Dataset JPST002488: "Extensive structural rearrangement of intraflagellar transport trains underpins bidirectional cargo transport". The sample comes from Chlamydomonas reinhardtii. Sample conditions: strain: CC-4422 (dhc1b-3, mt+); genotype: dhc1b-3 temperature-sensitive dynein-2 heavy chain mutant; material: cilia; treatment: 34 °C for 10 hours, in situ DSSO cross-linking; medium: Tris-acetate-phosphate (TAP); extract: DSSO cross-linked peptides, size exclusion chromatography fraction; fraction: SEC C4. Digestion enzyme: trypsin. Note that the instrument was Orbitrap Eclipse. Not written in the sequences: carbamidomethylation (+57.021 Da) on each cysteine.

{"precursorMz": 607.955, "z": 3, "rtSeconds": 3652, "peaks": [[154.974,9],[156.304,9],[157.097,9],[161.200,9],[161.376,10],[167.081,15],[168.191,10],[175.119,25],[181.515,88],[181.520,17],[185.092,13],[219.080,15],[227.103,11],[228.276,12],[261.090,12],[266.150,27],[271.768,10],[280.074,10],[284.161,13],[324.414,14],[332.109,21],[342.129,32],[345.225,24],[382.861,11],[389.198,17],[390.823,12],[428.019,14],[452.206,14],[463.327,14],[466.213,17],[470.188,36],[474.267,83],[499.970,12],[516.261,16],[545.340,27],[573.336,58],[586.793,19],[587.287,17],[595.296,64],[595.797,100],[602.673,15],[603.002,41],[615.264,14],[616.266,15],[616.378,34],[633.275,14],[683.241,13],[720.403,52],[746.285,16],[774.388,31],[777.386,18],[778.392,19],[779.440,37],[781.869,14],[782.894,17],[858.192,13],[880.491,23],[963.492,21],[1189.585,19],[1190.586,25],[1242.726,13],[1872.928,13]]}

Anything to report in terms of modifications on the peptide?
None to report.

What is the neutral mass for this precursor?
The neutral mass is 1820.843 Da, from (m/z − 1.00728) × 3.

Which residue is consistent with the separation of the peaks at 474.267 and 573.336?
Gap: 99.069 | Match: valine (V) | Residue mass: 99.068

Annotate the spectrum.
175.119: y1, 345.225: y3, 474.267: y4, 573.336: y5, 720.403: y6, 963.492: y8, 1189.585: y10, 595.296: y10++, 219.080: b2, 633.275: b6, 332.109: b3-H2O, 615.264: b6-H2O, 266.150: int(PSV-H2O), 284.161: int(PSV), 342.129: int(PED), 470.188: int(PEDQ), 1190.586: y10 iso1

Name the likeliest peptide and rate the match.
MSMPSVPEDQFVEAVR
P(correct): 0.99

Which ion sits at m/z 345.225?
m/z 345.225, ion y3, the last 3 residues (AVR), charge 1+.

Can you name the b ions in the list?
b2 and b6.

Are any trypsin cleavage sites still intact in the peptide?
Missed cleavages: none.

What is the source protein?
Branched-chain-amino-acid aminotransferase (CHLRE_05g245900v5, A0A2K3DS60), residues 146 to 161.